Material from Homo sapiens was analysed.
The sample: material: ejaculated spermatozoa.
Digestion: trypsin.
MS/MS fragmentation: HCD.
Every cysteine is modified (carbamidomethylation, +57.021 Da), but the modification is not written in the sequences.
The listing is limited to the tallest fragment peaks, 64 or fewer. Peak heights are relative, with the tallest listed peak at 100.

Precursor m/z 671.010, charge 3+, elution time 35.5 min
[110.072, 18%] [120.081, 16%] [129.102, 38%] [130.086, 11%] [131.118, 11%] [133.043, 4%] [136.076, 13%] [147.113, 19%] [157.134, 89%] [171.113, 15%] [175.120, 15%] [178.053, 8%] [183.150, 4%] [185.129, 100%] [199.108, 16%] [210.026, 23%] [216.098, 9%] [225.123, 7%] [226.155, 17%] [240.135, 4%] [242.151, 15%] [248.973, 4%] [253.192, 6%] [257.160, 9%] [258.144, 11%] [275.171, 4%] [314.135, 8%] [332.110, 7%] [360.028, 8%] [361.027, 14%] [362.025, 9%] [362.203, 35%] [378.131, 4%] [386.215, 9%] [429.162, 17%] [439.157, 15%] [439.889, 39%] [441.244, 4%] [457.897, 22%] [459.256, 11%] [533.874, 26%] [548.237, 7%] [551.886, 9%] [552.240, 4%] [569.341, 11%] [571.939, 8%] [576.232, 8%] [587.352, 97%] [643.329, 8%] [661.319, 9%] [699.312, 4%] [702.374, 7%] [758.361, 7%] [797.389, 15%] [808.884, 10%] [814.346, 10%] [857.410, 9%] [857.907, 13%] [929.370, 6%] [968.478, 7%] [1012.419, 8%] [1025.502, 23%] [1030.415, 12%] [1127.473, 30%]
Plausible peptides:
- ALLPTDDFLGHEDPKSQK | almost certain
Mods: none | Formula: C89H139N23O30 | Theoretical neutral mass: 2010.0058 Da | Intensity explained: 65% | Backbone bonds with an ion: 12 of 17 | From protein: Dynein axonemal heavy chain 1 (DNAH1, Q9P2D7) | Taxon: Homo sapiens
Marked peaks: 110.07: immonium H; 120.08: immonium F; 129.10: y1-18; 130.09: y1-17; 147.11: y1; 157.13: a2; 171.11: internal-LG; 185.13: b2; 199.11: internal-PT; 216.10: internal-SQ; 226.16: internal-PK; 257.16: y2-18; 258.14: y2-17; 275.17: y2; 314.14: internal-PTD; 332.11: internal-TDD; 362.20: y3; 378.13: internal-DDF; 429.16: internal-PTDD; 439.16: internal-GHED; 441.24: internal-PKSQ; 569.34: y5-18; 571.94: y15(3+); 576.23: internal-PTDDF; 587.35: y5; 643.33: y11(2+); 702.37: y6; 758.36: y13(2+); 808.88: y14(2+); 857.41: y15(2+); 857.91: y15(2+)+i; 968.48: y8; 1025.50: y9